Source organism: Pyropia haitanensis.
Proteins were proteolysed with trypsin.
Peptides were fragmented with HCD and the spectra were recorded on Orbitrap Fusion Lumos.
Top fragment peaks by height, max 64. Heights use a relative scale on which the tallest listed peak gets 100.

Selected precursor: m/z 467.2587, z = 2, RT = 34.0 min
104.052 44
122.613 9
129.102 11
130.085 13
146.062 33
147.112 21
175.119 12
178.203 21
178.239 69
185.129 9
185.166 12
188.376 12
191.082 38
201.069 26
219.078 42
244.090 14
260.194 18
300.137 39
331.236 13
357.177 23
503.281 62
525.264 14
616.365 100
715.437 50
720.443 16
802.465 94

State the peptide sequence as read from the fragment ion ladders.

Precursor m/z = 467.2587, charge = 2+, neutral mass = 932.503 Da.

y series, reading in from the C-terminus, initial value water plus a proton (19.018):
y1 147.112: +128.094 = K
y2 260.194: +113.082 = L/I
y3 331.236: +71.042 = A
y5 503.281: +172.045 = a gap consistent with D + G
y6 616.365: +113.084 = L/I
y7 715.437: +99.072 = V
y8 802.465: +87.028 = S
The whole peptide (MH+) lies 131.05 above the last y ion, matching M

These singly charged ions give only part of the sequence: MSVL[172.045]ALK. Any L could be I.

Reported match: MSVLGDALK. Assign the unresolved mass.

- GD: calculated 172.048, observed 172.045
Its calculated mass is 932.500 Da, and the precursor gives 932.503.

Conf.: confident
Peak annotations: Imm-M = 104.052, y1-H2O = 129.102, y1-NH3 = 130.085, y1 = 147.112, AL internal = 185.129, a2 = 191.082, b2-H2O = 201.069, b2 = 219.078, GDA internal = 244.090, y2 = 260.194, b3-H2O = 300.137, y3 = 331.236, LGDA internal = 357.177, y5 = 503.281, y6 = 616.365, y7 = 715.437, y8 = 802.465